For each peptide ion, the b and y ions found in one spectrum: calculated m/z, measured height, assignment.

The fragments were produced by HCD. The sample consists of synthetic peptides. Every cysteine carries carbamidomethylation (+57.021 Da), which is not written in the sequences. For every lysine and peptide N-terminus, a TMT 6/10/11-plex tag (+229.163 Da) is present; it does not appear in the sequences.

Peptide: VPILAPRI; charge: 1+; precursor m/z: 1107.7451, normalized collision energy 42
    329.239 = 999 b1
    385.256 = 90 y3
    426.291 = 170 b2
    456.293 = 80 y4
    539.375 = 350 b3
    569.377 = 30 y5
    652.460 = 290 b4
    723.497 = 100 b5
    779.514 = 80 y7

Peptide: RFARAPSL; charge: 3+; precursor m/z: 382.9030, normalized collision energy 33
    132.102 = 999 y1
    193.639 = 799 b1^2+
    219.134 = 133 y2
    267.173 = 133 b2^2+
    302.692 = 200 b3^2+
    380.743 = 666 b4^2+
    416.261 = 133 b5^2+
    464.788 = 133 b6^2+
    508.304 = 133 b7^2+
    543.325 = 67 y5
    604.377 = 67 b3
    614.362 = 200 y6
    761.430 = 266 y7

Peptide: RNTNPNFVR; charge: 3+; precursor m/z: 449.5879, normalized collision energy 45
    175.119 = 999 y1
    193.639 = 110 b1^2+
    250.661 = 50 b2^2+
    274.187 = 130 y2
    358.206 = 240 b4^2+
    386.271 = 90 b1
    406.732 = 140 b5^2+
    421.256 = 160 y3
    463.754 = 220 b6^2+
    535.299 = 250 y4
    537.288 = 60 b7^2+
    632.352 = 300 y5
    715.405 = 100 b4

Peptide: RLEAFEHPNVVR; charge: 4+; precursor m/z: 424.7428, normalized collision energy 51
    175.119 = 999 y1
    193.639 = 280 b1^2+
    250.181 = 50 b2^2+
    274.187 = 290 y2
    314.703 = 949 b3^2+
    350.221 = 150 b4^2+
    373.256 = 230 y3
    386.271 = 210 b1
    423.755 = 60 b5^2+
    487.299 = 480 y4
    499.264 = 10 y8^2+
    499.355 = 50 b2
    584.352 = 170 y5
    628.398 = 270 b3
    699.435 = 110 b4
    846.503 = 30 b5
    975.546 = 20 b6

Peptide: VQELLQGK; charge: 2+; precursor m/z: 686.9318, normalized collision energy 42
    329.239 = 999 b1
    376.276 = 340 y1
    433.297 = 789 y2
    457.297 = 529 b2
    561.356 = 500 y3
    586.340 = 959 b3
    674.440 = 320 y4
    699.424 = 579 b4
    787.524 = 160 y5
    812.508 = 290 b5
    916.567 = 100 y6
    940.567 = 130 b6
    997.588 = 30 b7
    1044.625 = 110 y7

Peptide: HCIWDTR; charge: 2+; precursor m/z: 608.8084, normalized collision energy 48
    175.119 = 460 y1
    276.167 = 999 y2
    367.229 = 230 b1
    391.194 = 20 y3
    527.260 = 210 b2
    577.273 = 10 y4
    640.344 = 40 b3
    850.388 = 20 y6
    941.450 = 10 b5

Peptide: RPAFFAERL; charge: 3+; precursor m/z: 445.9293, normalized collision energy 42
    132.102 = 164 y1
    193.639 = 367 b1^2+
    242.166 = 89 b2^2+
    277.684 = 202 b3^2+
    288.203 = 417 y2
    351.218 = 531 b4^2+
    386.271 = 240 b1
    417.246 = 215 y3
    424.753 = 999 b5^2+
    460.271 = 645 b6^2+
    483.324 = 51 b2
    488.283 = 986 y4
    524.792 = 455 b7^2+
    554.361 = 63 b3
    635.351 = 771 y5
    701.430 = 164 b4
    782.420 = 303 y6
    848.498 = 152 b5
    853.457 = 126 y7
    919.535 = 51 b6
    950.509 = 202 y8

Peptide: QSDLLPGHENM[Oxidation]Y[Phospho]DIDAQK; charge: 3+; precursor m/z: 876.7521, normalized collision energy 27
    358.229 = 80 b1
    376.276 = 310 y1
    504.334 = 140 y2
    539.298 = 150 b8^2+
    560.288 = 280 b3
    575.371 = 420 y3
    603.819 = 390 b9^2+
    660.841 = 240 b10^2+
    673.372 = 170 b4
    690.398 = 300 y4
    711.812 = 70 y9^2+
    734.359 = 190 b11^2+
    786.456 = 999 b5
    803.482 = 200 y5
    873.374 = 90 y12^2+
    913.387 = 340 b13^2+
    918.509 = 90 y6
    921.900 = 929 y13^2+
    940.530 = 100 b7
    969.929 = 220 b14^2+
    1027.442 = 260 b15^2+
    1034.984 = 140 y15^2+
    1062.961 = 80 b16^2+
    1077.589 = 80 b8
    1136.014 = 50 y17^2+
    1161.539 = 110 y7
    1206.632 = 50 b9
    1422.617 = 90 y9

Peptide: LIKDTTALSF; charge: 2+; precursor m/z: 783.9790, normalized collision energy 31
    166.086 = 30 y1
    253.118 = 60 y2
    343.254 = 80 b1
    456.338 = 50 b2
    515.339 = 80 b5^2+
    565.863 = 290 b6^2+
    601.381 = 919 b7^2+
    657.924 = 999 b8^2+
    701.440 = 619 b9^2+
    813.596 = 10 b3
    928.623 = 30 b4
    1029.671 = 10 b5
    1111.620 = 60 y8
    1130.719 = 30 b6
    1201.756 = 60 b7
    1224.704 = 60 y9
    1314.840 = 30 b8

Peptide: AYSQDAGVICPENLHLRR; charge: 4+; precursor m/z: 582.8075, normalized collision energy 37
    175.119 = 330 y1
    301.207 = 220 b1
    331.220 = 10 y2
    345.533 = 10 y8^3+
    398.877 = 20 y9^3+
    404.749 = 130 y6^2+
    444.304 = 20 y3
    464.271 = 579 b2
    469.270 = 40 y7^2+
    517.796 = 549 y8^2+
    551.303 = 380 b3
    581.363 = 20 y4
    597.812 = 539 y9^2+
    654.354 = 899 y10^2+
    679.361 = 180 b4
    703.888 = 150 y11^2+
    732.399 = 999 y12^2+
    767.917 = 370 y13^2+
    794.388 = 609 b5
    808.490 = 40 y6
    825.431 = 230 y14^2+
    865.425 = 100 b6
    922.447 = 400 b7
    1021.515 = 90 b8
    1034.585 = 100 y8
    1134.599 = 40 b9
    1194.616 = 40 y9
    1307.700 = 30 y10